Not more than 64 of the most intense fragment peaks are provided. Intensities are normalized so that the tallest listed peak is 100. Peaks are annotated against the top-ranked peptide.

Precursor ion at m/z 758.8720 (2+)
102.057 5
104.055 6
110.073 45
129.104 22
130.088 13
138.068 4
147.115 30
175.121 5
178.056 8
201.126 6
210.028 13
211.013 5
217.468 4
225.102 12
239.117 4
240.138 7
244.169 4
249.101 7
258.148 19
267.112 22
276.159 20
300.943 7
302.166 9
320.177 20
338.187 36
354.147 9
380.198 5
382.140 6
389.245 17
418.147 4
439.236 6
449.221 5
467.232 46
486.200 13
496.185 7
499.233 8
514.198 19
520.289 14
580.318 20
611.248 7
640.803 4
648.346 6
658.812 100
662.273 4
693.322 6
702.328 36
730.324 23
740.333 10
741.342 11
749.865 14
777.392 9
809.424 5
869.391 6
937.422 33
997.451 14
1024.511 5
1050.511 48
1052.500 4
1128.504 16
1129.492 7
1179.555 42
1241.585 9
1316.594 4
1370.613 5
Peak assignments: 147.115 y1+, 276.159 y2+, 389.245 y3+, 520.289 y4+, 648.346 y5+, 777.392 y6+, 937.422 y7+, 1050.511 y8+, 1179.555 y9+, 658.812 y10++, 702.328 y11++, 201.126 b2+, 338.187 b3+, 467.232 b4+, 580.318 b5+, 869.391 b7+, 997.451 b8+, 499.233 b8++, 1128.504 b9+, 1241.585 b10+, 1370.613 b11+, 129.104 y1-H2O+, 130.088 y1-NH3+, 258.148 y2-H2O+, 380.198 y6-H2O++, 693.322 y11-H2O++, 320.177 b3-H2O+, 449.221 b4-H2O+, 439.236 a4+, 749.865 p-H2O++, 225.102 SH internal, 239.117 HE-CO internal, 249.101 HE-H2O internal, 267.112 HE internal, 354.147 SHE internal, 418.147 C[Carbamidomethyl]EQ internal, 102.057 Imm-E, 104.055 Imm-M, 110.073 Imm-H
Candidates: {"LSHEIC[Carbamidomethyl]EQMLEK": "99%"}
Modifications: carbamidomethylation on C6; Molecular formula: C63H105N17O22S2; Share of listed intensity explained: 79%; Neutral mass: 1515.729 Da; Residues whose order the peaks leave open: none

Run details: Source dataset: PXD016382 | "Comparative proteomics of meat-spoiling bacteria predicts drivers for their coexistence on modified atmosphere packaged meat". The sample: material: bacterial cells; medium: meat simulation medium; time: exponential growth phase. Digestion was done with trypsin. Fragmentation was carried out by HCD, with Q Exactive HF-X as the instrument.